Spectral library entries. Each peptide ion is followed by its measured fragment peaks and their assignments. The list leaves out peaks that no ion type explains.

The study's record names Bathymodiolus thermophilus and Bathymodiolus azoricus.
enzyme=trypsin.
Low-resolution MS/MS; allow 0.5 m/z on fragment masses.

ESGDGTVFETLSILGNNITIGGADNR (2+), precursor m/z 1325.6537
589.3 86 y6
590.3 18 y6 isotope
803.4 73 y8
804.5 22 y8 isotope
916.6 16 y9
1030.5 17 y10
1118.6 19 b11-H2O
1131.6 16 y22²⁺
1136.5 13 b11
1144.5 20 y11
1145.5 15 y11 isotope
1201.6 100 y12
1202.6 53 y12 isotope
1205.5 11 b12-H2O
1206.5 8 b12-H2O isotope
1217.8 10 y24²⁺
1314.7 96 y13
1315.7 40 y13 isotope
1427.7 21 y14
1428.8 13 y14 isotope
1431.7 14 b14-H2O
1432.7 10 b14-H2O isotope
1514.8 59 y15
1515.9 48 y15 isotope
1728.9 26 y17
1729.9 16 y17 isotope
1829.9 29 b18-H2O
1831.0 18 b18-H2O isotope
1847.9 25 b18
1848.8 10 b18 isotope
1857.9 14 y18
1859.1 12 y18 isotope
P(correct): 99%

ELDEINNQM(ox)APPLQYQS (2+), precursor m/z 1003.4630
397.3 9 y3
487.3 8 b4
525.3 10 y4
600.2 7 b5
714.4 6 b6
735.4 5 y6
828.5 6 b7
832.4 100 y7
833.4 69 y7 isotope
903.5 10 y8
1086.4 13 b9-NH3
1156.5 7 b10-H2O
1157.5 28 b10-NH3
1174.5 87 b10
1178.5 9 y10
1179.6 6 y10 isotope
1275.5 6 y11-NH3
1292.6 12 y11
1406.6 14 y12
1481.7 19 b13
1592.8 9 b14-NH3
1594.0 5 b14-NH3 isotope
1609.7 13 b14
1772.8 6 b15
P(correct): 99%

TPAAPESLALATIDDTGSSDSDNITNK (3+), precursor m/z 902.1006
362.3 16 y3
589.4 7 y5
610.1 16 b13-H2O²⁺
704.6 9 y6
767.5 8 b8
784.6 24 b16²⁺
791.5 15 y7 or y15²⁺
804.2 15 b17-H2O²⁺
820.5 7 b9-H2O
838.5 7 b9
847.6 8 b18-H2O²⁺
951.6 12 b10
952.6 8 b10 isotope
993.5 14 y9
1001.4 17 b21²⁺
1022.6 25 b11
1023.6 14 b11 isotope
1080.5 10 y10
1137.4 18 y11
1163.2 18 b24-H2O²⁺
1172.3 100 b24²⁺
1222.8 8 b25²⁺
1236.8 9 b13
1351.8 7 b14
1468.6 13 y14
P(correct): 99%